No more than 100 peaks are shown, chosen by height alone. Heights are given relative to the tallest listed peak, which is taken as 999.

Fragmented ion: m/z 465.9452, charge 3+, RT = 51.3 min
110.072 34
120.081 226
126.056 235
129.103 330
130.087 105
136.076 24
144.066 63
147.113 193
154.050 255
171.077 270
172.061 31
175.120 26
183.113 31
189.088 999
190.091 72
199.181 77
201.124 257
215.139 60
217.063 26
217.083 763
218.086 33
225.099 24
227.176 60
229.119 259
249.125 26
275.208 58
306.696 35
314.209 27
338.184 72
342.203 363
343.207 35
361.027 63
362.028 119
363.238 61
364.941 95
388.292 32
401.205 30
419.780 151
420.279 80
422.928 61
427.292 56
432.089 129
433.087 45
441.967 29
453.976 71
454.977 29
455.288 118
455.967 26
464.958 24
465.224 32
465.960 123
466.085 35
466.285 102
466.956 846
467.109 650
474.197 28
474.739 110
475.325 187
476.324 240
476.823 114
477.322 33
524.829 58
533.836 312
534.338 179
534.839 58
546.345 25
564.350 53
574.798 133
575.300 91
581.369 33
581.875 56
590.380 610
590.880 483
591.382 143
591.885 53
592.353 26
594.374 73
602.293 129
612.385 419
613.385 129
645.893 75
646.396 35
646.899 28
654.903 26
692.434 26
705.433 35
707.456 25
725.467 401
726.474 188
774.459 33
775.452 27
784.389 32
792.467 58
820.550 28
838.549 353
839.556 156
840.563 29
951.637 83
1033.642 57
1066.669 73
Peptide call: SQ(+0.98)LDIIIHSLKK [confident, 99%]
Modifications: deamidation on Q2
Chemical formula: C63H110N16O19
Calculated mass: 1394.8133 Da
Error: +0.3 ppm
Share of listed intensity explained: 65%
Protein: X-ray repair cross-complementing protein 5 (XRCC5, P13010)
Location: 145-156
Organism: Homo sapiens
Neutral mass: 1394.814 Da
Order not fixed by the main ion series: none
Fragment annotation:
mz,ion
110.07,Imm-H
129.10,y_1-H2O
130.09,y_1-NH3
147.11,y_1
183.11,internal-SL-H2O
189.09,a_2
190.09,a_2+i
199.18,internal-II-CO
201.12,internal-SL
217.08,b_2
218.09,b_2+i
225.10,internal-HS
227.18,internal-II
229.12,internal-LD
275.21,y_2
306.70,y_5^2
338.18,internal-IHS
342.20,internal-LDI
343.21,internal-LDI+i
363.24,y_6^2
388.29,y_3
419.78,y_7^2
420.28,y_7^2+i
455.29,internal-LDII
475.33,y_4
476.32,y_8^2
476.82,y_8^2+i
477.32,internal-IIIH
524.83,y_9-H2O^2
533.84,y_9^2
534.34,y_9^2+i
534.84,y_9^2+2i
581.37,y_10-H2O^2
590.38,y_10^2
590.88,y_10^2+i
591.38,y_10^2+2i
591.89,y_10^2+3i
594.37,y_5-H2O
612.39,y_5
613.39,y_5+i
645.89,y_11-H2O^2
646.40,y_11-H2O^2+i
646.90,y_11-H2O^2+2i
654.90,y_11^2
707.46,y_6-H2O
725.47,y_6
726.47,y_6+i
820.55,y_7-H2O
838.55,y_7
839.56,y_7+i
840.56,y_7+2i
951.64,y_8
1066.67,y_9

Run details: Taxonomy: Homo sapiens. Enzyme used for proteolysis: trypsin. Fragmentation | HCD.